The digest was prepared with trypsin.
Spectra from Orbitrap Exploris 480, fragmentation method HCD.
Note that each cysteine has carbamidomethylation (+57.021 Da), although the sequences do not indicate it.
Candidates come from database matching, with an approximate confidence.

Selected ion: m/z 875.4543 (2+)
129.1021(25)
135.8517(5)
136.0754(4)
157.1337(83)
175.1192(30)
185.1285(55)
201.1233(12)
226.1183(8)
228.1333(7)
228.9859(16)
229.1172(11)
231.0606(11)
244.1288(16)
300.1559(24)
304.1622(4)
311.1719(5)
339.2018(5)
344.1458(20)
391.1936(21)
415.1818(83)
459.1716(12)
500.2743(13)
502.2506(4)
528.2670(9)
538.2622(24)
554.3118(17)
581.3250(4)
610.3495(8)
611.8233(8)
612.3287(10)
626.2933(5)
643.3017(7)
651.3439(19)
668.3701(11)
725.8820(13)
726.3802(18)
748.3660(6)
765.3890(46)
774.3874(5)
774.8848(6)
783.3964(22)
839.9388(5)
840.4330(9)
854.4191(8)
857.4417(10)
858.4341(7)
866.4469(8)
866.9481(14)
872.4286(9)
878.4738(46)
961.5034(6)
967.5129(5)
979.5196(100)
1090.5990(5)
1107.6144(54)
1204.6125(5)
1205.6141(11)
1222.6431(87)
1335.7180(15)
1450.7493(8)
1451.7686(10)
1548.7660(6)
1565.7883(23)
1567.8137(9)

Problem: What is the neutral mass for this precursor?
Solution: Using (m/z − 1.00728) × 2, the mass is 1748.894 Da.

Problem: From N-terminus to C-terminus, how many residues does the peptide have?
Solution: Residue count: 15.

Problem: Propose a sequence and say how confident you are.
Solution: AIDDIDKTINLFSER - 0.99

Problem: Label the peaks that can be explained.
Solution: 157.1337 a2, 175.1192 y1, 185.1285 b2, 201.1233 int. ID-CO, 228.1333 int. IN, 229.1172 int. ID, 231.0606 int. DD, 244.1288 int. DK, 300.1559 b3, 304.1622 y2, 344.1458 int. IDD, 391.1936 y3, 415.1818 b4, 459.1716 int. DDID, 500.2743 a5, 528.2670 b5, 538.2622 y4, 554.3118 y9^2, 611.8233 y10^2, 612.3287 y10^2 iso1, 651.3439 y5, 668.3701 y11^2, 725.8820 y12^2, 726.3802 y12^2 iso1, 748.3660 y6-NH3, 765.3890 y6, 774.3874 y13-H2O^2, 774.8848 y13-NH3^2, 783.3964 y13^2, 839.9388 y14^2, 840.4330 y14^2 iso1, 854.4191 b8-H2O, 866.4469 precursor-H2O^2, 866.9481 precursor-NH3^2, 872.4286 b8, 878.4738 y7, 961.5034 y8-H2O, 967.5129 b9-H2O, 979.5196 y8, 1090.5990 y9-NH3, 1107.6144 y9, 1205.6141 y10-NH3, 1222.6431 y10, 1335.7180 y11, 1450.7493 y12, 1548.7660 y13-NH3, 1565.7883 y13